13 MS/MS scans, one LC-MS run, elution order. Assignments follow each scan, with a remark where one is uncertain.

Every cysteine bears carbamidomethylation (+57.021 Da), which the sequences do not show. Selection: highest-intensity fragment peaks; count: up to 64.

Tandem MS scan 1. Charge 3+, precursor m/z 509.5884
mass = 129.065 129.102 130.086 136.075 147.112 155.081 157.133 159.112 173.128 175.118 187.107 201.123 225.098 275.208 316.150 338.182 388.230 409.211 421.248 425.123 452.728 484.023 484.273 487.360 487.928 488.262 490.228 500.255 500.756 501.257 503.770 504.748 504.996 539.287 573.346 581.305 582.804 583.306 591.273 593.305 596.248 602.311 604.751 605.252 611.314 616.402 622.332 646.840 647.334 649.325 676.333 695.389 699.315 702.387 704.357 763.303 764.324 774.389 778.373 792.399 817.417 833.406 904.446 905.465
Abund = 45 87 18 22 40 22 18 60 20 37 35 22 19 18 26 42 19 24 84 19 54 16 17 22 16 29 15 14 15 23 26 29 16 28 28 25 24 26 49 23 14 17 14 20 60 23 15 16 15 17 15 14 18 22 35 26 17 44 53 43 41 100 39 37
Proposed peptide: no confident match
Neutral mass: 1525.743 Da

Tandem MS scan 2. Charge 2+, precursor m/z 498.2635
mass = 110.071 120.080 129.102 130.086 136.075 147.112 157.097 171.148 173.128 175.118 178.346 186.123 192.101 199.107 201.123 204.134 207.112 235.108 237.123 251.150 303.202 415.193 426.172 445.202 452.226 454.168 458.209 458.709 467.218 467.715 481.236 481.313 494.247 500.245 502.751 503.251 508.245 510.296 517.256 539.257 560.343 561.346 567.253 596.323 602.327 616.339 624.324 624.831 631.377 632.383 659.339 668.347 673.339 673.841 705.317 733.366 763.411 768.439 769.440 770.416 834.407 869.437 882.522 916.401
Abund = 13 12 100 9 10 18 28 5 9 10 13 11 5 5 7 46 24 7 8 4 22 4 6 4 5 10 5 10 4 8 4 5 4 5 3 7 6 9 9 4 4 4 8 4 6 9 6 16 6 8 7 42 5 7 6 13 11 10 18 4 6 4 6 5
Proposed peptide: no peptide assigned
Neutral mass: 994.512 Da

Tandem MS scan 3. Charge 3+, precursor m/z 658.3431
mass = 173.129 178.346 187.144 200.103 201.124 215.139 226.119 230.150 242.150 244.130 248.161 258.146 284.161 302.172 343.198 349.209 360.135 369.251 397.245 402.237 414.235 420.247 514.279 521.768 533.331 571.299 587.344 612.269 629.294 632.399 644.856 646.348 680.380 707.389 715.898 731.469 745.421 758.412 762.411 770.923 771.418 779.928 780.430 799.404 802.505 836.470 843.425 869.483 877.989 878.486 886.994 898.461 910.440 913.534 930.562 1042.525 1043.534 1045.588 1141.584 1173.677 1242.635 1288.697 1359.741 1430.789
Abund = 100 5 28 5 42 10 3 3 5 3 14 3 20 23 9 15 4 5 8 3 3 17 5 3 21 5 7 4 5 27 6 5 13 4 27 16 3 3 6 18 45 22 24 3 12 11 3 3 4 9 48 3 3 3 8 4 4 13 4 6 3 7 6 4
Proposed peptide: CAQVLIDAGASVNAVDKNK
ID confidence: 0.25
Neutral mass: 1972.007 Da
Peak identities: 302.172 is y5++, 514.279 is y10-H2O++, 360.135 is b3, 244.130 is y2-NH3, 869.483 is y8-H2O, 910.440 is b9-H2O
Probable co-eluting peptide: TVTIQAADKDQAVVLATTK, 3+, precursor 658.37. Ions: 201.124 is b2, 248.161 is y2, 349.209 is y3, 420.247 is y4, 533.331 is y5, 632.399 is y6, 731.469 is y7, 802.505 is y8, 930.562 is y9, 1043.534 is b10, 1045.588 is y10, 1173.677 is y11, 1242.635 is b12, 1359.741 is y13, 1430.789 is y14

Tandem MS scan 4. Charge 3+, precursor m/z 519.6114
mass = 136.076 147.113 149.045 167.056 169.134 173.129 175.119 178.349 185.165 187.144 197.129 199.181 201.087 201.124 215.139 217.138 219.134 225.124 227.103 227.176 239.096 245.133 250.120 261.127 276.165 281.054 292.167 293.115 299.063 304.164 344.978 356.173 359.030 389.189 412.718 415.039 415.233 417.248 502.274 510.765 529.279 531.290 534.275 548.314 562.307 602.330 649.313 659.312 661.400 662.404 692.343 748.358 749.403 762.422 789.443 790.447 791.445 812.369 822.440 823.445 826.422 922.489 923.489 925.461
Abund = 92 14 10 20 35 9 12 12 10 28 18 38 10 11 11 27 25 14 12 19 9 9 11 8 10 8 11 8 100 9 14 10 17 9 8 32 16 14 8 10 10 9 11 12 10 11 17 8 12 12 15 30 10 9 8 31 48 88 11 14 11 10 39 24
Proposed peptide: no peptide assigned
Neutral mass: 1555.812 Da

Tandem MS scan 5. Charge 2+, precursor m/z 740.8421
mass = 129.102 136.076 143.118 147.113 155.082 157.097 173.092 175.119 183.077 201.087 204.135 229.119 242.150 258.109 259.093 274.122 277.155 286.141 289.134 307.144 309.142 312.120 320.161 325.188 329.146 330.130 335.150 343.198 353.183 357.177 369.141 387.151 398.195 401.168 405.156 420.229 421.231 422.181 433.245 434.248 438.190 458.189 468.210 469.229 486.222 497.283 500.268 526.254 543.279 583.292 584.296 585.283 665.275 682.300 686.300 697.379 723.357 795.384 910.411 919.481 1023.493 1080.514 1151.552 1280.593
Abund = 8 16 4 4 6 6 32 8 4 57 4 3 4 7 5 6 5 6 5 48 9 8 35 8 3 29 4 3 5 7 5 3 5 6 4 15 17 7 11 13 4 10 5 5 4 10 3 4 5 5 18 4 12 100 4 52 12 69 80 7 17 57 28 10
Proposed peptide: no reliable match
Neutral mass: 1479.670 Da

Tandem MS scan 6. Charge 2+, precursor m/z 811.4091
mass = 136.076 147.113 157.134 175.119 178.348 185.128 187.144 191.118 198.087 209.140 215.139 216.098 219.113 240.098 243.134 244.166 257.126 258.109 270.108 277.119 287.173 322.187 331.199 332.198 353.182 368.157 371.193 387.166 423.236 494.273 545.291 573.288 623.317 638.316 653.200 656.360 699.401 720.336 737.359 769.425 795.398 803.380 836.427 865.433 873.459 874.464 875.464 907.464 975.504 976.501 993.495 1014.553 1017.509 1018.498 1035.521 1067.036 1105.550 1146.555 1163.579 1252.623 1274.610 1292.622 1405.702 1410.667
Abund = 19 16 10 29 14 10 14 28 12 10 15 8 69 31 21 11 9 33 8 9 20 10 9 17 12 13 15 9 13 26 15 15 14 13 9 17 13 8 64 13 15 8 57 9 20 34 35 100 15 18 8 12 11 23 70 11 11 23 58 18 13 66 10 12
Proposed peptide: not identified
Neutral mass: 1620.804 Da

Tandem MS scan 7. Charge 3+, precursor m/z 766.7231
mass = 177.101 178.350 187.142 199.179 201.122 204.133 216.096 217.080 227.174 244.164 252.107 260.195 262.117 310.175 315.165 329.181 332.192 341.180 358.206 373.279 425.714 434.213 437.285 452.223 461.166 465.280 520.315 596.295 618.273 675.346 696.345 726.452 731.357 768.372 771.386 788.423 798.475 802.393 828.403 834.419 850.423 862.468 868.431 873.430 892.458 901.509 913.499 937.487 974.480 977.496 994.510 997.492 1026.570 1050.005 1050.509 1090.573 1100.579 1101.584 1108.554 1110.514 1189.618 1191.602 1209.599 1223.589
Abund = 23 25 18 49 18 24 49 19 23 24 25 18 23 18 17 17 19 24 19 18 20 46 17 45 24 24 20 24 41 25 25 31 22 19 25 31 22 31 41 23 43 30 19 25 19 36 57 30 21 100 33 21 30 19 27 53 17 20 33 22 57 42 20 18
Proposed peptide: unassigned
Neutral mass: 2297.147 Da
Seems to contain ions of: IITHPNFNGNTLDNDIM[+15.9949]LIK, 3+, precursor 767.06. Ions: 227.174 is b2, 260.195 is y2, 373.279 is y3, 465.280 is b4, 520.315 is y4, 862.468 is y7, 937.487 is b8, 977.496 is y8, 994.510 is b9, 1108.554 is b10, 1209.599 is b11

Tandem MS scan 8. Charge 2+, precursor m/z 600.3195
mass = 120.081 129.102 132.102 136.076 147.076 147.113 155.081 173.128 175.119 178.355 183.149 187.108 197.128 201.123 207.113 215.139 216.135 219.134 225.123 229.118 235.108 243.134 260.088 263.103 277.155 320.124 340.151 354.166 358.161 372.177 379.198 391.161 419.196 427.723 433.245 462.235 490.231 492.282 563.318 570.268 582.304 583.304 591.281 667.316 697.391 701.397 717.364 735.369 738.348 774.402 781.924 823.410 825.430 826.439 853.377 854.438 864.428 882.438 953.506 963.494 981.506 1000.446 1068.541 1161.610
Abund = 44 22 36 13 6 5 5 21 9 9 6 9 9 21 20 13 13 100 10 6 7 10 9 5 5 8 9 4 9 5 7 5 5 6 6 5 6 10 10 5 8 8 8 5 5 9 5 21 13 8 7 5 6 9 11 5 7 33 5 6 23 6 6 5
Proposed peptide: LYPHQGRNSK
ID confidence: 0.40
Neutral mass: 1198.624 Da
Peak identities: 129.102 is y1-H2O, 136.076 is imm(Y), 216.135 is y2-H2O, 826.439 is y7, 1068.541 is y9-H2O, 147.113 is y1, 462.235 is y8++, 277.155 is b2

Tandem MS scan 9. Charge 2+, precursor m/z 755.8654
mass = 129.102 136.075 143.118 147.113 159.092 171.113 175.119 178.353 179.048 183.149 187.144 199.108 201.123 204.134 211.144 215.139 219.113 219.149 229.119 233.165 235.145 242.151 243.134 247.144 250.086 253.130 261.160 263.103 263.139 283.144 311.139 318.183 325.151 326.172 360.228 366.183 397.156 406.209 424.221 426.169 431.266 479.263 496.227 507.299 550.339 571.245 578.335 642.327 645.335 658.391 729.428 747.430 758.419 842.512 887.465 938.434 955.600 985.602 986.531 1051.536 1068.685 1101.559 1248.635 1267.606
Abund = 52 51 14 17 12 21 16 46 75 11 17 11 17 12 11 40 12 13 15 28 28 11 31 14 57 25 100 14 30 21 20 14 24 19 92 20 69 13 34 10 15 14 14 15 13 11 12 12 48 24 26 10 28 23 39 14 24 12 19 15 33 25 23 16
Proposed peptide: KDGHTSFYGSINGK
ID confidence: 0.45
Alternatives: IETDLSEMIEAMK isolated at M+1 - 0.20
The fragments do not clearly separate these candidates.
Neutral mass: 1509.716 Da
Peak identities (best match): 129.102 is y1-H2O, 136.075 is imm(Y), 283.144 is b3-H2O, 147.113 is y1, 1267.606 is y12, 431.266 is y4, 318.183 is y3, 204.134 is y2
Probable co-eluting peptide: SGPTVILLAGLQGVGK, 2+, precursor 755.45. Ions: 658.391 is y7, 729.428 is y8, 842.512 is y9, 955.600 is y10, 1068.685 is y11

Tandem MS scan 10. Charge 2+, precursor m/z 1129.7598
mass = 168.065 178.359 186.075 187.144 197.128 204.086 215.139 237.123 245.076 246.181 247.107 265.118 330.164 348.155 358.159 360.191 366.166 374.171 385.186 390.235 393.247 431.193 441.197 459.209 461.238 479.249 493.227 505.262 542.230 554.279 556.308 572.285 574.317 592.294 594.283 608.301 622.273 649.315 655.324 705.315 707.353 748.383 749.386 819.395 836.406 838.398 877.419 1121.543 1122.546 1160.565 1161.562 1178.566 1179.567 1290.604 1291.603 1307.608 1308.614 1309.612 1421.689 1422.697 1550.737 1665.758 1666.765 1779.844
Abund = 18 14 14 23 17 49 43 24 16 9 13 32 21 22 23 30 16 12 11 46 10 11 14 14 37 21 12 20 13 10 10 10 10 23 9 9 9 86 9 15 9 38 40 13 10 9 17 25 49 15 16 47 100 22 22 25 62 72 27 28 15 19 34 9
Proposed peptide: none found
Neutral mass: 2257.505 Da
Seems to contain ions of: LTYTLDEIEGPFEVGSDGSVK, 2+, precursor 1128.55. Ions: 215.139 is b2, 246.181 is y2, 390.235 is y4, 479.249 is b4, 505.262 is y5, 592.294 is y6, 649.315 is y7, 748.383 is y8, 836.406 is b7, 1121.543 is y11, 1178.566 is y12, 1307.608 is y13

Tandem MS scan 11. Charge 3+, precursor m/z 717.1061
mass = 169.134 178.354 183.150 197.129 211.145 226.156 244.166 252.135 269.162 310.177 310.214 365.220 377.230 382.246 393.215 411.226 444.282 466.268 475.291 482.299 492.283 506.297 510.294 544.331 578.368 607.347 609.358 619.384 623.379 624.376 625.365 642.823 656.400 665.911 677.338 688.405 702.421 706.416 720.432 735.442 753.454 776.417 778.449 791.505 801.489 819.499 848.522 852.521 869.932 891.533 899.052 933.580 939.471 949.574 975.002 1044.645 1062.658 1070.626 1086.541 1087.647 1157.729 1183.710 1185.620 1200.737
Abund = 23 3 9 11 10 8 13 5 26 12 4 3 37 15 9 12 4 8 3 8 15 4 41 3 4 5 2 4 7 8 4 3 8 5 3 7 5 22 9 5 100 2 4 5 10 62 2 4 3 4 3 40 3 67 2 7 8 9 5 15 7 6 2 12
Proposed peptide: no confident match
Neutral mass: 2148.296 Da

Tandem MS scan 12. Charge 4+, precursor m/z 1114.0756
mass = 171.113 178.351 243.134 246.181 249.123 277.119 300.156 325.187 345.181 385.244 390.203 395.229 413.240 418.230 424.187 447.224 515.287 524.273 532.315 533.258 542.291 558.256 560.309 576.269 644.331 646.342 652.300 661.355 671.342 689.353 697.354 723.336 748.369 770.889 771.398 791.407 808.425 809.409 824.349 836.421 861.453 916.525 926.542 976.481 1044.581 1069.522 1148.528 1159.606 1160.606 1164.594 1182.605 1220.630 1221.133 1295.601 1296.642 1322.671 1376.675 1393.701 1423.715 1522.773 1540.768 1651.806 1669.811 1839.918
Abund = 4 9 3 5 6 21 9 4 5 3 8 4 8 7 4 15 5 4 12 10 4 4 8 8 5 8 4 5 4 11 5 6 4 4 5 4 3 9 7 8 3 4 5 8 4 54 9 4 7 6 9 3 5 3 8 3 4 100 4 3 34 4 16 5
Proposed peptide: no peptide assigned
Neutral mass: 4452.273 Da
Seems to contain ions of: FELGLEFPNLPYYIDGDVK, 2+, precursor 1115.06. Ions: 246.181 is y2, 277.119 is b2, 390.203 is b3, 418.230 is y4, 447.224 is b4, 533.258 is y5, 560.309 is b5, 646.342 is y6, 689.353 is b6, 809.409 is y7, 836.421 is b7, 1069.522 is y9, 1160.606 is b10, 1182.605 is y10, 1296.642 is y11, 1393.701 is y12, 1540.768 is y13, 1669.811 is y14, 1839.918 is y16

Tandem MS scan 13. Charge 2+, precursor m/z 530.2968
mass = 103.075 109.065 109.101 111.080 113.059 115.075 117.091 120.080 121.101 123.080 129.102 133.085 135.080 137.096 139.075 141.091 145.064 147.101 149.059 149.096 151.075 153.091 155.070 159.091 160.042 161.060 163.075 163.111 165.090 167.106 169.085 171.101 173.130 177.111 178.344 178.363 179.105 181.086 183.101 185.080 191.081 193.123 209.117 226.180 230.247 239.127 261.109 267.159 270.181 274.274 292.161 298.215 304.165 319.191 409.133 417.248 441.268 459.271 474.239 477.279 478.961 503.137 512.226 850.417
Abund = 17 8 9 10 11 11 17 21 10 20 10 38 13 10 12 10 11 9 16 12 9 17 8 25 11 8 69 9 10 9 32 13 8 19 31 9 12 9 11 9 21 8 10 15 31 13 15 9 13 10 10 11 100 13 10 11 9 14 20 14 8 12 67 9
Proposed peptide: unknown
Neutral mass: 1058.579 Da

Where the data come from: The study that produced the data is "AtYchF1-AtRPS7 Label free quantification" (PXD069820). organism=Arabidopsis thaliana. Label-free proteomics of Arabidopsis seedlings overexpressing AtYchF1 or AtRPS7 in their respective knockdown mutant backgrounds. Lines expressing interaction-deficient mutant forms are included to assess the functional significance of the YchF1–RPS7 interaction, with Columbia wild type as a control. Sample conditions: material: whole seedlings; time: 11 days old. The protease here was trypsin. Setup: Orbitrap Fusion Lumos, HCD.